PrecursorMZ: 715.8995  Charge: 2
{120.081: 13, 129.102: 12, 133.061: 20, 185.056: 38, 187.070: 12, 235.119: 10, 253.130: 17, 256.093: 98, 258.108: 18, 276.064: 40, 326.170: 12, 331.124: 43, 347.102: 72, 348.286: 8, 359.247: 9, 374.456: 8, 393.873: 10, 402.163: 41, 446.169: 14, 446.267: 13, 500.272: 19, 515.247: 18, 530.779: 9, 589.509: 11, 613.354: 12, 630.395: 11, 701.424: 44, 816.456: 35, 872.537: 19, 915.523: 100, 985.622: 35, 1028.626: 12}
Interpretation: DC[+57.0215]AVLSAIIDLIK
Confidence in the match: 90%
Modified residues: carbamidomethylation on C2
Formula: C63H111N15O20S
Calculated mass: 1429.7851 Da
Mass error: -0.4 ppm
Explained intensity: 23%
Source protein: ATP-dependent DNA/RNA helicase DHX36 (DHX36, Q9H2U1)
Position in protein: 976-988
Neutral mass: 1429.784 Da
Order taken from the database: D1-C2, S6-K13
Fragment matches: y8 at 872.537, y9 +L at 985.622, b2 +DC[+57.0215] at 276.064, b3 +A at 347.102, b4 +V at 446.169, y1-H2O at 129.102

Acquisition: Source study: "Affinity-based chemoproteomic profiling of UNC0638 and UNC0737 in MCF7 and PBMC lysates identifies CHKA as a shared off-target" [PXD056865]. The sample was obtained from Homo sapiens. Affinity-based chemoproteomics was used to find protein targets of the G9a/GLP inhibitor UNC0638 and its inactive control UNC0737. A biotinylated UNC0638 analogue on streptavidin beads enriched binders from MCF7 or PBMC lysates pre-incubated with DMSO, UNC0638 or UNC0737 as competitors. The sample: strain: MCF7; material: whole cell lysate; extract: affinity pull-down on immobilised UNC0965 (biotinylated UNC0638). Proteolytic enzyme: trypsin. These spectra were measured on Q Exactive. Peaks come from MaxQuant's processed lists, in which most multiply charged fragments are given as 1+.